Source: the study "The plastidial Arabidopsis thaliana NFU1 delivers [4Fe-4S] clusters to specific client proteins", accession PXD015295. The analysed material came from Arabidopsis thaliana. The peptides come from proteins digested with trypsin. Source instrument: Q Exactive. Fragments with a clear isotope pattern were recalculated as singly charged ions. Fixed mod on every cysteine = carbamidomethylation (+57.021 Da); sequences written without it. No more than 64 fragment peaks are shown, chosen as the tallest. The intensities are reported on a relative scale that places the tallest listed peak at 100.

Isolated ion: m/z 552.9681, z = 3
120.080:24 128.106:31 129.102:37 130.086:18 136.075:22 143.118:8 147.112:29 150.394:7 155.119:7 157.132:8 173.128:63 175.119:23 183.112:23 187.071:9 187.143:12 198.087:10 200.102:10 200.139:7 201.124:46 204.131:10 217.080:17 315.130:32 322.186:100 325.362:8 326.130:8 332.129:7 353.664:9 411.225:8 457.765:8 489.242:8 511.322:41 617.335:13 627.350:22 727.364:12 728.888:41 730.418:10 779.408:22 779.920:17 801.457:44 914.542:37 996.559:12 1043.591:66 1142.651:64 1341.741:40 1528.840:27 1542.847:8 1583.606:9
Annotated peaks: y1 +K 147.112; y5 617.335; y6 +I 730.418; y7 +A 801.457; y8 +I 914.542; y9 +E 1043.591; y10 +V 1142.651; y12 +AQ 1341.741; y13(2+) +D 728.888; y14(2+) +T 779.408; b2 +VT 201.124; y1-18 129.102; y1-17 130.086; y2-18 200.139; y11-17(2+) 627.350; b2-18 183.112; a2 173.128; internal DA 187.071; internal AQ 200.102; internal TD 217.080; internal DAQ 315.130
Best hit: VTDAQVEIAIRENAK - very strong
Molecular formula: C70H121N21O25
Calculated mass: 1655.8842 Da
Explained intensity: 59%
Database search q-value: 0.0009
Neutral mass: 1655.882 Da
Residues the ladder does not order: A4-Q5, R11-A14